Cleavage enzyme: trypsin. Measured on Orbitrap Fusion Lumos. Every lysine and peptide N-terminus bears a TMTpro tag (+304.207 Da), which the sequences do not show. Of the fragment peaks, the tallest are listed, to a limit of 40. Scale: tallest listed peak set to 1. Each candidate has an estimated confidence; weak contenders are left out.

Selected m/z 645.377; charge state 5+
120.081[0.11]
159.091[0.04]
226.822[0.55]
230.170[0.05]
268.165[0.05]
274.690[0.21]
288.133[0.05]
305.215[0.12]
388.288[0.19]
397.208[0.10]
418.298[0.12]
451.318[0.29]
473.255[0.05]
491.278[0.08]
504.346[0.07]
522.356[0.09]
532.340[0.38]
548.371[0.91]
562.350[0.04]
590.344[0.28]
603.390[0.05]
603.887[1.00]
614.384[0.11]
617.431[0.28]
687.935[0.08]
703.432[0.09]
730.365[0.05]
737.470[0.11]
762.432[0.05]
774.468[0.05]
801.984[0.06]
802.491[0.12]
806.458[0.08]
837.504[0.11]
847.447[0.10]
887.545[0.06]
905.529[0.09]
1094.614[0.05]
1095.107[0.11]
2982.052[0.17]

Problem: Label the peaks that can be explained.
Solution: {"451.318": "y1", "548.371": "y2", "274.690": "y2 2+", "491.278": "b2", "590.344": "b3", "703.432": "b4", "774.468": "b5", "603.887": "b6 2+", "687.935": "b8 2+", "737.470": "b9 2+", "801.984": "b10 2+", "837.504": "b11 2+", "1094.614": "b16 2+", "905.529": "y5-NH3", "562.350": "a3", "268.165": "PAV internal", "397.208": "PAVE internal", "504.346": "AK internal", "617.431": "LAK internal", "120.081": "Imm-F", "305.215": "whole tag", "1095.107": "b16 2+ M+1"}

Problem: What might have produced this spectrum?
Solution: ADVLAKPAVEAVENGDIQFVPK
Match confidence: confident, 99%

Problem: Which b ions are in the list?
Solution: b2, b3, b4, b5, b6, b8, b9, b10, b11 and b16.

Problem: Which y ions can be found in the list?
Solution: y1 and y2.

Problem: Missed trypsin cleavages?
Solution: No missed sites.

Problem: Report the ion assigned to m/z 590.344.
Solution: Identity of m/z 590.344: b3 - the first 3 residues (ADV), charge 1+.